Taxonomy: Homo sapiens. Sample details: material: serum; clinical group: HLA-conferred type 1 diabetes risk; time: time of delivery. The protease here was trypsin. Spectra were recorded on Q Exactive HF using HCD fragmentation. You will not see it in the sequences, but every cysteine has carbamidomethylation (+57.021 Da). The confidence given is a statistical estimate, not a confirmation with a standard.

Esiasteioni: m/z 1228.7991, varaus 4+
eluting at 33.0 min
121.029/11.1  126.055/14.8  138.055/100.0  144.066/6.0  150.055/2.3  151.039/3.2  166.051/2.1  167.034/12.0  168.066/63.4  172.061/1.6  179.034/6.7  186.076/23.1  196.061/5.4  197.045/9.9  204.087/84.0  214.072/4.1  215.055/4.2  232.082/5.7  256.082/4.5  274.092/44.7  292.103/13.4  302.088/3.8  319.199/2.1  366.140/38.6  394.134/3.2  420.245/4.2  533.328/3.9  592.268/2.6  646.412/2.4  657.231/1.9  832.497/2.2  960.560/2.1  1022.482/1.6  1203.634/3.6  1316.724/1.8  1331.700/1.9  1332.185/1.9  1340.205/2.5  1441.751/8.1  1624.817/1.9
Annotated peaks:
* 319.199 = y3
* 420.245 = y4
* 533.328 = y5
* 646.412 = y6
* 832.497 = y7
* 960.560 = y8
* 1203.634 = y10
* 1316.724 = y11
* 592.268 = b5
* 138.055 = ox HexNAc fragment
* 144.066 = ox HexNAc fragment
* 168.066 = ox HexNAc-2H2O
* 186.076 = ox HexNAc-H2O
* 204.087 = ox HexNAc
* 366.140 = ox HexHexNAc
* 1340.205 = Y0^2
* 1441.751 = Y1^2
Putative IDs:
1. MVSHHNLTTGATLINEQWLLTTAK, glycosylated (about 2232 Da of glycan, composition uncertain), taking the precursor as the M+1 isotope peak - 0.90
Observed mass: 4911.167 Da